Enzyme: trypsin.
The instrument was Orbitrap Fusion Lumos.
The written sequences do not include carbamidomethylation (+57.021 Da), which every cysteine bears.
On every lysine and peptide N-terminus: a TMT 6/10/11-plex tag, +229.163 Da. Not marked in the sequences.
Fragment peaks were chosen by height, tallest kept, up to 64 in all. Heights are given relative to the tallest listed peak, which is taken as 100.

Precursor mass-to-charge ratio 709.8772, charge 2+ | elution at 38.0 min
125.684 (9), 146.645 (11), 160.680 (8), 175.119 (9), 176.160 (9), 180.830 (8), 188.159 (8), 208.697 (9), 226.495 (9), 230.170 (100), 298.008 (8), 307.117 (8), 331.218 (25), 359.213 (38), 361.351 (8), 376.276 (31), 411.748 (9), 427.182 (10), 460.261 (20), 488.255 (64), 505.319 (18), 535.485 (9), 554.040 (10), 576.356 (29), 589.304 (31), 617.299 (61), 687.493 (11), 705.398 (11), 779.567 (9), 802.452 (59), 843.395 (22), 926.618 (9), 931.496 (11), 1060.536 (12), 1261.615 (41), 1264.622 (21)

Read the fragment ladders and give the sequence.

The uncharged mass of the precursor at m/z 709.8772 (2+) is 1417.740 Da.

Here is the y series, read from the C-terminus and starting from water plus a proton (19.018):
y1 376.276: +357.258 = K(+229.16)
y2 505.319: +129.043 = E
y3 576.356: +71.037 = A
y4 705.398: +129.042 = E
y5 802.452: +97.054 = P
y6 931.496: +129.044 = E
y7 1060.536: +129.040 = E
Intact peptide (MH+) less the final y ion: 358.21 = E with the terminal +229.16

b ladder, starting at 1.007 for a proton, read from the N-terminus:
b1 359.213: +358.206 = E with the terminal +229.16
b2 488.255: +129.042 = E
b3 617.299: +129.044 = E
b5 843.395: +226.096 = tentatively E + P, order unknown
Gap from the last b ion to MH+ - H2O: 557.34 = an open gap

Matched to EEEPEAEK, 1417.734 Da calc.

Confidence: 0.99
Peak annotations: 376.276 [y_1], 505.319 [y_2], 576.356 [y_3], 705.398 [y_4], 802.452 [y_5], 931.496 [y_6], 1060.536 [y_7], 359.213 [b_1], 488.255 [b_2], 617.299 [b_3], 843.395 [b_5], 331.218 [a_1], 460.261 [a_2], 589.304 [a_3], 427.182 [internal EPEA], 230.170 [intact tag]